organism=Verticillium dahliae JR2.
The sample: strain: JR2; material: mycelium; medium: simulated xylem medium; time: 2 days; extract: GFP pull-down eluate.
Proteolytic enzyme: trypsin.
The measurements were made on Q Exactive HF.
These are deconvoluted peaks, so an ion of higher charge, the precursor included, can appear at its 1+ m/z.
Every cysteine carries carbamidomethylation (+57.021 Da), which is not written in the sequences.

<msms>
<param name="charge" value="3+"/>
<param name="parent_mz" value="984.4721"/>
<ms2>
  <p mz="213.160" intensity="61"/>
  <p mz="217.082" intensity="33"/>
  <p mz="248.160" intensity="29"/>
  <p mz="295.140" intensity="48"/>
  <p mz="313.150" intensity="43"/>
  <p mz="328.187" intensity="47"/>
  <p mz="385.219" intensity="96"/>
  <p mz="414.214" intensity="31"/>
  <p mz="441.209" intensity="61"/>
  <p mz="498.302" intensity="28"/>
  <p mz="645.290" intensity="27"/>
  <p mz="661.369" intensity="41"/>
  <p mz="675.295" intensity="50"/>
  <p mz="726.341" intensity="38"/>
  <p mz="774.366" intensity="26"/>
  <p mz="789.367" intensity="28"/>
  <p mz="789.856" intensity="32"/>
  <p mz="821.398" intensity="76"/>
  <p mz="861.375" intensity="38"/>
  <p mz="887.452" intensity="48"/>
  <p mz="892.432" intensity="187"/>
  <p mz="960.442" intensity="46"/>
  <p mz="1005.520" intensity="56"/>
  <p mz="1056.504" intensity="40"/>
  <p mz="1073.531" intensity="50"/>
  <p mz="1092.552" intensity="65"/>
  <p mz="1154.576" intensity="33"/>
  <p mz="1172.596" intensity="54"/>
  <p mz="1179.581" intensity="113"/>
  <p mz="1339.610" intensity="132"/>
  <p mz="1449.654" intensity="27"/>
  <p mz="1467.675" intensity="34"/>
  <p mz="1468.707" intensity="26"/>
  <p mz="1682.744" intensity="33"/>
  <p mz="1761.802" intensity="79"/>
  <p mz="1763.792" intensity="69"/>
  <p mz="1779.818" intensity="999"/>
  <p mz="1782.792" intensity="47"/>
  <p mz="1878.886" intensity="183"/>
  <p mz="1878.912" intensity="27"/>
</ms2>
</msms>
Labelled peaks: 248.160 (y2 +TK), 385.219 (y3 +H), 498.302 (y4 +L), 661.369 (y5 +Y), 821.398 (y6 +C), 892.432 (y7 +A), 1005.520 (y8 +I), 1092.552 (y9 +S), 1179.581 (y10 +S), 1339.610 (y11 +C), 1467.675 (y12 +Q), 1682.744 (y14 +SQ), 1779.818 (y15 +P), 1878.886 (y16 +V), 213.160 (b2 +VL), 328.187 (b3 +D), 774.366 (b8), 887.452 (b9 +L), 1073.531 (b10 +W), 1172.596 (b11 +V), 1449.654 (y12-18), 789.367 (y13-18^2), 789.856 (y13-17^2), 1761.802 (y15-18), 1056.504 (b10-17), 1154.576 (b11-18), 217.082 (internal DT), 295.140 (internal PSQ-18), 313.150 (internal PSQ), 414.214 (internal NLW), 441.209 (internal PSQQ)
Putative peptide: VLDTGSSNLWVPSQQCSSIACYLHTK
Match confidence: 0.99
Precursor error: -0.3 ppm | Explained intensity: 88% | Cleavages seen: 18 of 25 | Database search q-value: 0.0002 | From protein: Peptidase A1 domain-containing protein (BJF96_g4159, A0A2J8CLK8) | Organism: Verticillium dahliae | Specificity: one end was not made by the enzyme | Order not shown by the fragments: V1-L2, T4-N8, S13-Q14, T25-K26